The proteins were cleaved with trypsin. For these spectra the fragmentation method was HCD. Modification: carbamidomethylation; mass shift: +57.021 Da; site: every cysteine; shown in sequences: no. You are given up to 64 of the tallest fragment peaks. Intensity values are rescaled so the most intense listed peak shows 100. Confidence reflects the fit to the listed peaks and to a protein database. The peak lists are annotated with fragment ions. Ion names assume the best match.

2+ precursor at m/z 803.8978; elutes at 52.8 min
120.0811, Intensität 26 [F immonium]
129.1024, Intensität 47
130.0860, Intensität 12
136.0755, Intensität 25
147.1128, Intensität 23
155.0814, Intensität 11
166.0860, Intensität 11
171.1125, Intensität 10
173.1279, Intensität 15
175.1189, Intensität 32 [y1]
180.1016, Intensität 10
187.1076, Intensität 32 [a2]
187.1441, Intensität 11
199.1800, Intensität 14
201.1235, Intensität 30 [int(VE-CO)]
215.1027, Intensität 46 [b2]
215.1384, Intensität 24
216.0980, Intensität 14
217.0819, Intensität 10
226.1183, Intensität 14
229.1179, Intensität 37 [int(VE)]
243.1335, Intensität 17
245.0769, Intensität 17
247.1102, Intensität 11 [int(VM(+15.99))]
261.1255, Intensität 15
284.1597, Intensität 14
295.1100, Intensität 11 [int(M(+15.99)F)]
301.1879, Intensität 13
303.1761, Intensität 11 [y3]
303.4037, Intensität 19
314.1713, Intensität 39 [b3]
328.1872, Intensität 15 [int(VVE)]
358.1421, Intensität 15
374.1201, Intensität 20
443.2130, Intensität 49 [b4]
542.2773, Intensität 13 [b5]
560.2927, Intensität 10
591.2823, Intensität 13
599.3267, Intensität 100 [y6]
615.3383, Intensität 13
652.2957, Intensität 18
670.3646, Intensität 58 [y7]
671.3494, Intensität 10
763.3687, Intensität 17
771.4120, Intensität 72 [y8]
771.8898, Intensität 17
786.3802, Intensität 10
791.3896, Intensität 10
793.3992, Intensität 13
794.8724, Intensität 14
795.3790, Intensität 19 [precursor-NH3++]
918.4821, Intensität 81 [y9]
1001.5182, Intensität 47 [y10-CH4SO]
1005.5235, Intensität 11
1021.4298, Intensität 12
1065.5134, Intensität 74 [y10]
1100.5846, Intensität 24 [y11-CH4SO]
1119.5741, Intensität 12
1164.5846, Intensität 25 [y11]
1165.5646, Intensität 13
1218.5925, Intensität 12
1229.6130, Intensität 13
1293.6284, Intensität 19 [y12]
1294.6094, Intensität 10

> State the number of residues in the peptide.
Peptide length = 15 residues.

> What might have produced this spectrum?
DVVEVM(+15.99)FTAPAQGAR (very strong, 99%)

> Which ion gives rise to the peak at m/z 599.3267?
The ion y6 gives the peak at m/z 599.3267; it corresponds to the last 6 residues (PAQGAR), charge 1+.